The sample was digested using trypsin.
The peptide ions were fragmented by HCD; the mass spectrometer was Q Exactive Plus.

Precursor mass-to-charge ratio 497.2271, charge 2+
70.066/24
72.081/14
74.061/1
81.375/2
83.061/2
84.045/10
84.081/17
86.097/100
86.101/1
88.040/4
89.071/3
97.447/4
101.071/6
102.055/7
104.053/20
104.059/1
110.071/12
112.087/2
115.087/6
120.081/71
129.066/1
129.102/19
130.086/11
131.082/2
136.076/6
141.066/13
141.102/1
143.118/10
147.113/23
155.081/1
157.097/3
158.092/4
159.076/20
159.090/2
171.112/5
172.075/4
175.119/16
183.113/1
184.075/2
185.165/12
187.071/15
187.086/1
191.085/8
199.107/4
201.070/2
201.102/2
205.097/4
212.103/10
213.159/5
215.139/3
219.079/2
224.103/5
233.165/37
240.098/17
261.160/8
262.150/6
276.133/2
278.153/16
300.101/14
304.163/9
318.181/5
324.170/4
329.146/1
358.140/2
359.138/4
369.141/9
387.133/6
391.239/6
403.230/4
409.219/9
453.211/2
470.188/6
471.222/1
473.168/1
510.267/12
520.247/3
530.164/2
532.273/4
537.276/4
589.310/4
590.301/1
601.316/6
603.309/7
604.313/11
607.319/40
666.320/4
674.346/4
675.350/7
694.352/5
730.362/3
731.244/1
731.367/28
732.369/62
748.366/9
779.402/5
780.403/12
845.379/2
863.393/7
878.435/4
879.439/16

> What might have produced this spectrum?
[Gln->pyro-Glu]-QGMSPTFSR, probability 99%

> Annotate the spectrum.
imm P 70.07
imm T 74.06
a1 84.05
imm Q 101.07
imm M 104.05
imm R-NH3 112.09
imm F 120.08
a2 141.07
y1-NH3 158.09
y1 175.12
y2 262.15
b3 300.10
y5++ 304.16
a4 359.14
b4 387.13
y3 409.22
y4 510.27
y5-H2O 589.31
y5 607.32
y6 694.35

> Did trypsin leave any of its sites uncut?
None present.

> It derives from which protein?
Actin-binding LIM protein 3 (Ablim3, Q69ZX8), residues 385 to 393.

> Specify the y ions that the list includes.
y1, y2, y3, y4, y5 and y6.